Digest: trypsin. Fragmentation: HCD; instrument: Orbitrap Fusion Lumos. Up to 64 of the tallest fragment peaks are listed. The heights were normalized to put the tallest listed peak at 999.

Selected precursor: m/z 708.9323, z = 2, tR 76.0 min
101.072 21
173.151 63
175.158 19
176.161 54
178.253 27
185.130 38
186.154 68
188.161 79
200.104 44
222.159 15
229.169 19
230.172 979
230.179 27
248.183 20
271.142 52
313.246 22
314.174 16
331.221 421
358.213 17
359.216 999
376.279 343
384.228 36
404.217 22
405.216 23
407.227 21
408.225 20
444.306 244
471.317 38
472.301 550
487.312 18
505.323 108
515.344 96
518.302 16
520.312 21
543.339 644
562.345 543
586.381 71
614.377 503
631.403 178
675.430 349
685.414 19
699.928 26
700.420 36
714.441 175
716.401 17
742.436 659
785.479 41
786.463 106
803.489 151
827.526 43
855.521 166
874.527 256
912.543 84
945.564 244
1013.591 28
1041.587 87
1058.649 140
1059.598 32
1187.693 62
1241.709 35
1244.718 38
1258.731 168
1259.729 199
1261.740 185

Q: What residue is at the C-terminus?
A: That is lysine (K).

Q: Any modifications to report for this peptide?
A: Modified: yes (a TMT 6/10/11-plex tag on the N-terminus and a TMT 6/10/11-plex tag on K9).

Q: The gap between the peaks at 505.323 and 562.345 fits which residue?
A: The two peaks differ by 57.022; this matches glycine (G), residue mass 57.021.

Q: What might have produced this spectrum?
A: [TMT6plex]-EIAAQIGEK[TMT6plex]
Probability: 99%

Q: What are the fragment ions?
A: 376.279 -> y1; 505.323 -> y2; 562.345 -> y3; 675.430 -> y4; 803.489 -> y5; 874.527 -> y6; 945.564 -> y7; 1058.649 -> y8; 359.216 -> b1; 472.301 -> b2; 543.339 -> b3; 614.377 -> b4; 742.436 -> b5; 855.521 -> b6; 912.543 -> b7; 1041.587 -> b8; 487.312 -> y2-18; 785.479 -> y5-18; 786.463 -> y5-17; 331.221 -> a1; 444.306 -> a2; 515.344 -> a3; 586.381 -> a4; 714.441 -> a5; 827.526 -> a6; 1013.591 -> a8; 699.928 -> prec-18^2+; 700.420 -> prec-17^2+; 185.130 -> internal IA; 200.104 -> internal AQ; 271.142 -> internal AAQ; 384.228 -> internal IAAQ; 101.072 -> immonium Q; 230.172 -> intact tag